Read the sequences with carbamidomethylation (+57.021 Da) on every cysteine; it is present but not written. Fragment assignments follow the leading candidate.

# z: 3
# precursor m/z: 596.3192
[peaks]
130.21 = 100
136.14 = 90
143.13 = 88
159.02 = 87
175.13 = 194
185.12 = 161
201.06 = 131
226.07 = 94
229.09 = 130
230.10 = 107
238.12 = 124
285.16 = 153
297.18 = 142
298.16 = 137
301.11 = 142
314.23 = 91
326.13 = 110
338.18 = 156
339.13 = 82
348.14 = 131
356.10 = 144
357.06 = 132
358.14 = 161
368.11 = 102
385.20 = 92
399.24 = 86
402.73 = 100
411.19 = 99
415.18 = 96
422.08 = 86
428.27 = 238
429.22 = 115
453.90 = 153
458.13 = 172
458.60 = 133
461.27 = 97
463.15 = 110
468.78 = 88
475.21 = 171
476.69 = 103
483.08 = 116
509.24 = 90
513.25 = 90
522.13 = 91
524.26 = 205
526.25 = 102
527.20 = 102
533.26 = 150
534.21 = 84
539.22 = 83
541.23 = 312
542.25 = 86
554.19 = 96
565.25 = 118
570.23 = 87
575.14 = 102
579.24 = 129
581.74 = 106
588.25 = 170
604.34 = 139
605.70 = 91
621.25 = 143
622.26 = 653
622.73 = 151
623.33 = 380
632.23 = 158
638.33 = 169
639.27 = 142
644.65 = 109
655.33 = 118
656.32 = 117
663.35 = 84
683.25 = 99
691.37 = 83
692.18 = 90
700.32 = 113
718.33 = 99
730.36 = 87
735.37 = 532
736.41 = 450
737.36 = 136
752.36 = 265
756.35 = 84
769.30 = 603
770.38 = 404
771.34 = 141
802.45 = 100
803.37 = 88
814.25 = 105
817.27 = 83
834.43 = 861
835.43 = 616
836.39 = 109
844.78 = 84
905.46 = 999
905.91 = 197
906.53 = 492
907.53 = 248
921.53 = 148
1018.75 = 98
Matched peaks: 175.13 -> y1+ +R; 338.18 -> y2+ +Y; 475.21 -> y3+ +H; 622.26 -> y4+ +F; 735.37 -> y5+ +I; 834.43 -> y6+ +V; 905.46 -> y7+ +A; 229.09 -> b2+ +MP; 541.23 -> b5+ +QAL; 655.33 -> b6+ +N; 769.30 -> b7+ +N; 385.20 -> b7++; 718.33 -> y5-NH3+; 524.26 -> b5-NH3+; 201.06 -> a2+; 136.14 -> imm Y; 542.25 -> b5+ M+1
ID: MPQALNNIAVIFHYR, probability 99%
Molecular formula: C82H127N23O20S
Monoisotopic mass: 1785.9348 Da
Precursor error: +0.5 ppm
Intensity explained: 32%
Bond coverage: 11 of 14
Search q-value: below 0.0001
Organism: Trichodesmium erythraeum
Residues the ladder does not order: M1-P2, Q3-L5

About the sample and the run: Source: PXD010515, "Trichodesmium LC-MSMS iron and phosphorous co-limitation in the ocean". Sample origin: Trichodesmium erythraeum IMS101. Sample details: strain: IMS101. The digest was prepared with trypsin. The mass spectrometer was Orbitrap Fusion. Fragment tolerance: 0.5 m/z.